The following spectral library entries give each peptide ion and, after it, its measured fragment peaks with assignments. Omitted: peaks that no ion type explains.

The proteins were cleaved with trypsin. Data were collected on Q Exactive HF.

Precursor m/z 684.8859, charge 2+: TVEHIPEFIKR
#1 102.055 3 [Imm-E]
#2 110.071 21 [Imm-H]
#3 120.080 4 [Imm-F]
#4 158.092 3 [y1-NH3]
#5 173.127 19 [a2]
#6 175.118 27 [y1]
#7 201.122 12 [b2]
#8 374.171 3 [internal-PEF]
#9 380.192 10 [internal-EHI]
#10 439.230 11 [a4]
#11 467.223 32 [b4]
#12 520.305 3 [y8^2]
#13 552.313 8 [a5]
#14 563.362 4 [y4]
#15 580.306 13 [b5]
#16 584.828 3 [y9^2]
#17 772.431 4 [y6-NH3]
#18 789.458 100 [y6]
#19 902.541 20 [y7]
#20 1039.600 7 [y8]
#21 1168.647 8 [y9]
Posterior probability: 0.99

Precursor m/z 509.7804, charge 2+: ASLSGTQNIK
#1 101.107 4 [Imm-K]
#2 129.102 34 [y1-H2O]
#3 130.086 12 [y1-NH3]
#4 131.081 21 [a2]
#5 141.065 5 [b2-H2O]
#6 147.112 19 [y1]
#7 159.076 22 [b2]
#8 173.128 45 [internal-SL-CO]
#9 183.113 3 [internal-SL-H2O]
#10 201.123 18 [internal-SL]
#11 254.149 22 [b3-H2O]
#12 260.195 3 [y2]
#13 341.180 3 [b4-H2O]
#14 344.156 4 [internal-TQN]
#15 357.213 3 [y3-NH3]
#16 359.191 5 [b4]
#17 365.197 5 [y7-H2O^2]
#18 374.239 15 [y3]
#19 401.177 4 [internal-GTQN]
#20 484.285 3 [y4-H2O]
#21 485.272 8 [y4-NH3]
#22 502.295 6 [y4]
#23 603.343 11 [y5]
#24 642.355 5 [y6-H2O]
#25 660.366 46 [y6]
#26 729.384 12 [y7-H2O]
#27 730.377 6 [y7-NH3]
#28 747.397 100 [y7]
#29 860.482 16 [y8]
#30 947.521 3 [y9]
Posterior probability: 0.99

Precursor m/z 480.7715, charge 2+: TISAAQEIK
#1 101.071 11 [Imm-Q]
#2 102.055 3 [Imm-E]
#3 129.102 20 [y1-H2O]
#4 130.086 6 [y1-NH3]
#5 131.081 2 [internal-SA-CO]
#6 147.112 9 [y1]
#7 159.076 7 [internal-SA]
#8 173.128 2 [internal-IS-CO]
#9 183.112 3 [internal-IS-H2O]
#10 187.143 100 [a2]
#11 200.102 4 [internal-AQ]
#12 201.122 4 [internal-IS]
#13 215.139 11 [b2]
#14 230.113 3 [internal-SAA]
#15 258.108 4 [internal-QE]
#16 260.196 7 [y2]
#17 329.145 4 [internal-AQE]
#18 358.172 4 [internal-SAAQ]
#19 371.230 3 [y3-H2O]
#20 389.238 3 [y3]
#21 500.272 2 [y4-NH3]
#22 588.336 6 [y5]
#23 659.370 4 [y6]
#24 746.404 43 [y7]
Posterior probability: 0.99

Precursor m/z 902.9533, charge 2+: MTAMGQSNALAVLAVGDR
#1 101.071 14 [Imm-Q]
#2 104.053 26 [Imm-M]
#3 175.118 70 [y1]
#4 203.084 14 [internal-AM]
#5 205.100 11 [a2]
#6 215.084 42 [b2-H2O]
#7 233.095 21 [b2]
#8 286.120 93 [b3-H2O]
#9 304.132 60 [b3]
#10 317.126 15 [internal-MGQ]
#11 347.166 61 [y3]
#12 446.235 34 [y4]
#13 517.271 57 [y5]
#14 630.358 64 [y6]
#15 729.426 45 [y7]
#16 800.461 97 [y8]
#17 913.546 59 [y9]
#18 984.585 39 [y10]
#19 1098.628 45 [y11]
#20 1185.657 93 [y12]
#21 1313.706 31 [y13]
#22 1353.701 10 [y14-NH3]
#23 1370.739 100 [y14]
#24 1501.768 16 [y15]
Posterior probability: 0.99